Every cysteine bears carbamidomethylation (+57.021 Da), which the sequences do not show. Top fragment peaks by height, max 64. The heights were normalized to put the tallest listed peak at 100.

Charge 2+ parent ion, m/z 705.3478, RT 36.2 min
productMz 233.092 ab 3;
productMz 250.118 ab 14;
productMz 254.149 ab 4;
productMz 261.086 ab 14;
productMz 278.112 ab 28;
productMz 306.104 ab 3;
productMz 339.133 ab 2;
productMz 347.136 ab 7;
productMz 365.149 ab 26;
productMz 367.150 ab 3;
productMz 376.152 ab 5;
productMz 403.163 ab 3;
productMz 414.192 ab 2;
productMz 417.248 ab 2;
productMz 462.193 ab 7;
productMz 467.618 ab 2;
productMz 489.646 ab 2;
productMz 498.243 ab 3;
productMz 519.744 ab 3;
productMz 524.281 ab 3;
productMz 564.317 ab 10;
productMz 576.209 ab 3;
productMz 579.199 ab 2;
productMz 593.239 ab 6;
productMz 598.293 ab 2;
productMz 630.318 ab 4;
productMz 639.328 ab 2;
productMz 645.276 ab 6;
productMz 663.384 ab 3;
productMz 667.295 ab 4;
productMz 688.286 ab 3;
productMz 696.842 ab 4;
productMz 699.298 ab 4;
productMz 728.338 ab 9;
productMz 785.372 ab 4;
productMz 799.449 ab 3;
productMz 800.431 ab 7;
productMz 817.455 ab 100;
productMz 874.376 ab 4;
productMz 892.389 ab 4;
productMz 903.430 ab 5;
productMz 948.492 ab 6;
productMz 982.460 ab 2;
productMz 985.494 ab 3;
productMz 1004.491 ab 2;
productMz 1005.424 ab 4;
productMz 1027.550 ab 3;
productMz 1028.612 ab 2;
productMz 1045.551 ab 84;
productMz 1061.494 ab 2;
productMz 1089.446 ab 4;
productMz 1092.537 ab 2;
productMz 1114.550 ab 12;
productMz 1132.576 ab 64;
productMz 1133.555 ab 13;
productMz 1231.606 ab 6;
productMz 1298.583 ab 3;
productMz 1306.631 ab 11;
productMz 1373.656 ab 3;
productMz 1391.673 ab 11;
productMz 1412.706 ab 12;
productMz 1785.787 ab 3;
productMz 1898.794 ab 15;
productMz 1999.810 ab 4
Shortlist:
1) NYSPMPGVFVNGK (0.99)
Modifications: none | Elemental formula: C64H96N16O18S | Share of listed intensity explained: 67% | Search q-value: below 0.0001
Marked peaks: 250.118 a2, 254.149 int(PGV), 261.086 b2-NH3, 278.112 b2, 347.136 b3-H2O, 365.149 b3, 417.248 y4, 462.193 b4, 564.317 y5, 576.209 b5-NH3, 593.239 b5, 639.328 y12-H2O 2+, 663.384 y6, 696.842 parent-NH3 2+, 800.431 y8-NH3, 817.455 y8, 948.492 y9, 1045.551 y10, 1092.537 b10, 1114.550 y11-H2O, 1132.576 y11

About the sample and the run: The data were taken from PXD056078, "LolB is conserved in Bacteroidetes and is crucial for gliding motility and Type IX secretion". Species: Flavobacterium johnsoniae. Proteins were proteolysed with trypsin. These spectra were measured on timsTOF Pro.